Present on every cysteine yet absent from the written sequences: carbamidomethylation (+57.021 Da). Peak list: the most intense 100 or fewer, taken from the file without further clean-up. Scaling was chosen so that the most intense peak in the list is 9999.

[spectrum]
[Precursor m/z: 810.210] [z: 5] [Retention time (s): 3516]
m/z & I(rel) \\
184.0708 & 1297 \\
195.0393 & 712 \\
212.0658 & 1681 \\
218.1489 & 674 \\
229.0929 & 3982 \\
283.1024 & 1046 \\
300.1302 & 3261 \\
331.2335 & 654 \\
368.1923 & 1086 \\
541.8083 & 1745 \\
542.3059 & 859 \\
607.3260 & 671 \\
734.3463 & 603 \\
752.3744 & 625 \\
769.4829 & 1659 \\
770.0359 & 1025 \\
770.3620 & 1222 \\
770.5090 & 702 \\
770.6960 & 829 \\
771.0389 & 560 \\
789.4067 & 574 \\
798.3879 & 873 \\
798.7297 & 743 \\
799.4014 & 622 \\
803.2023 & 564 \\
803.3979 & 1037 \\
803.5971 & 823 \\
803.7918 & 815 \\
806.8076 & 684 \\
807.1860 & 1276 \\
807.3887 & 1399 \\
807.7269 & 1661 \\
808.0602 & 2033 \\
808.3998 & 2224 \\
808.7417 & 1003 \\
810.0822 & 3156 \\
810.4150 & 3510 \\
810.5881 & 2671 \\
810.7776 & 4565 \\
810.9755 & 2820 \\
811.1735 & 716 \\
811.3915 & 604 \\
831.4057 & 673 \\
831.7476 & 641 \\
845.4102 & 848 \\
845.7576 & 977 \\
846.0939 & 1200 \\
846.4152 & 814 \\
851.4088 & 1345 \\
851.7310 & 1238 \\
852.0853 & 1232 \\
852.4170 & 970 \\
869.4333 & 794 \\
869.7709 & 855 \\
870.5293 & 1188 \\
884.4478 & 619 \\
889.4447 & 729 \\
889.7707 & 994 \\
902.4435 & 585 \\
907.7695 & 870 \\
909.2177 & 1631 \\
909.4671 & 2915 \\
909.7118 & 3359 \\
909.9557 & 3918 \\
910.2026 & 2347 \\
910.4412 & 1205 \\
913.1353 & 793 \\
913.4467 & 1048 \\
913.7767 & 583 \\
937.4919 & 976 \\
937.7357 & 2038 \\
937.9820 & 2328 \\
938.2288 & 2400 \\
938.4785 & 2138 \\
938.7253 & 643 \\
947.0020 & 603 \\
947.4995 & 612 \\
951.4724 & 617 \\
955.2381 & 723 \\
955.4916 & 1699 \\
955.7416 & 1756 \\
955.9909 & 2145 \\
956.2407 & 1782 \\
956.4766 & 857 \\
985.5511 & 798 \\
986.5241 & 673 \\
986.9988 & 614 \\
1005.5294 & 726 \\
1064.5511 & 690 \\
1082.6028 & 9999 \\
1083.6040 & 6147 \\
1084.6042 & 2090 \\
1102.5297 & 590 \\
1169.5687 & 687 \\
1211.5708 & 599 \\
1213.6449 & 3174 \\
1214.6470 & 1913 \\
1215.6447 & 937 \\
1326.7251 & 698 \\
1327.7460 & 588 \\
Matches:
1. NNAITMNHHLYTEAWNKDKTTVHIMPDTPEVILAK selected as M+1 0.55
2. NNAITMNHHLYTEAWN[+0.9840]KDKTTVHIMPDTPEVILAK 0.10
3. NNAITMN[+0.9840]HHLYTEAWNKDKTTVHIMPDTPEVILAK 0.10
Annotation under the best match: b2-NH3 = 212.07, y2 = 218.15, b2 = 229.09, b3-NH3 = 283.10, b3 = 300.13, y3 = 331.23, y10++ = 541.81, y10++ iso1 = 542.31, y11++ = 607.33, y7 = 769.48, y8 = 870.53, y24+++ = 913.14, y9 = 985.55, y10 = 1082.60, y10 iso1 = 1083.60, y10 iso2 = 1084.60, y11 = 1213.64, y11 iso1 = 1214.65, y11 iso2 = 1215.64, y12 = 1326.73

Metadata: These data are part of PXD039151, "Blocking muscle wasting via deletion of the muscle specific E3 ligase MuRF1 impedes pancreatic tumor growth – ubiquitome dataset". Sample source (organism): Mus musculus. Experimental condition: material: tibialis anterior muscle (pooled); extract: diGly (K-ε-GG) ubiquitin remnant peptide enrichment. Digestion of the proteins employed trypsin. Instrument = Orbitrap Fusion Lumos; fragmentation = HCD.